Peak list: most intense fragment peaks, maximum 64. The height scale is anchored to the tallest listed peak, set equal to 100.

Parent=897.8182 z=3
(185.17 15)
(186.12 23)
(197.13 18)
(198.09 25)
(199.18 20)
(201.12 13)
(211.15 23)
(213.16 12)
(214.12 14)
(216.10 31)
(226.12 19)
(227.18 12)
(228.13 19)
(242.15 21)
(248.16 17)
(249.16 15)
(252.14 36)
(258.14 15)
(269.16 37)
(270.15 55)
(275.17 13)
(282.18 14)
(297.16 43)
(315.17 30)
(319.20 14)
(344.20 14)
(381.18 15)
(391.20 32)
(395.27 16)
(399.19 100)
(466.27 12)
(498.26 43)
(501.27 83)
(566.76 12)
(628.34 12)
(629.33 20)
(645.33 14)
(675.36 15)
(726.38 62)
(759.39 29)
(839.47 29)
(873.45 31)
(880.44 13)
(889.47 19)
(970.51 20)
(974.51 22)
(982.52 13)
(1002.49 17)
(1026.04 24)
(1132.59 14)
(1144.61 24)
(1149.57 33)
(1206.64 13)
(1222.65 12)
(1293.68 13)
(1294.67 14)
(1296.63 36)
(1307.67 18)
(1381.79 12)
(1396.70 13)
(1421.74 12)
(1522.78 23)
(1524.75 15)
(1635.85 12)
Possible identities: {"GGTVINVSSVAALTQSHVMPIYFATK": "90%"}
Chemical formula: C121H195N31O36S
Calculated mass: 2690.4102 Da
Cleavages seen: 17 of 25
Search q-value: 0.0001
Source protein: Alcohol dehydrogenase (A0A8R2LXB5)
Organism: Bombyx mori
Order not shown by the fragments: G1-T3, N6-V7, S9-V10, H17-V18, P20-I21, T25-K26
Peak identities:
(185.17 15) "none"
(186.12 23) "none"
(197.13 18) "none"
(198.09 25) "b3-H2O"
(199.18 20) "none"
(201.12 13) "none"
(211.15 23) "none"
(213.16 12) "none"
(214.12 14) "none"
(216.10 31) "b3"
(226.12 19) "none"
(227.18 12) "none"
(228.13 19) "none"
(242.15 21) "internal VAA"
(248.16 17) "y2"
(249.16 15) "none"
(252.14 36) "none"
(258.14 15) "internal GTV"
(269.16 37) "none"
(270.15 55) "none"
(275.17 13) "none"
(282.18 14) "none"
(297.16 43) "b4-H2O"
(315.17 30) "b4"
(319.20 14) "y3"
(344.20 14) "none"
(381.18 15) "none"
(391.20 32) "none"
(395.27 16) "none"
(399.19 100) "none"
(466.27 12) "y4"
(498.26 43) "none"
(501.27 83) "none"
(566.76 12) "none"
(628.34 12) "none"
(629.33 20) "y5"
(645.33 14) "none"
(675.36 15) "none"
(726.38 62) "none"
(759.39 29) "none"
(839.47 29) "y7"
(873.45 31) "none"
(880.44 13) "none"
(889.47 19) "y16++"
(970.51 20) "y8"
(974.51 22) "none"
(982.52 13) "y18++"
(1002.49 17) "none"
(1026.04 24) "y19++"
(1132.59 14) "y21++"
(1144.61 24) "none"
(1149.57 33) "none"
(1206.64 13) "y10"
(1222.65 12) "b24++"
(1293.68 13) "y11"
(1294.67 14) "y11 isotope"
(1296.63 36) "none"
(1307.67 18) "none"
(1381.79 12) "none"
(1396.70 13) "none"
(1421.74 12) "y12"
(1522.78 23) "y13"
(1524.75 15) "none"
(1635.85 12) "y14"

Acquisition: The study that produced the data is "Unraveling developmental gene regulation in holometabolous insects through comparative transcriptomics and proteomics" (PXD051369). Species of origin: Bombyx mori. Sample conditions: material: whole animal; time: pupa, day 3 post-pupation; stage: pupa. Enzyme: trypsin. MS2 spectra: HCD, acquired on Orbitrap Exploris 480.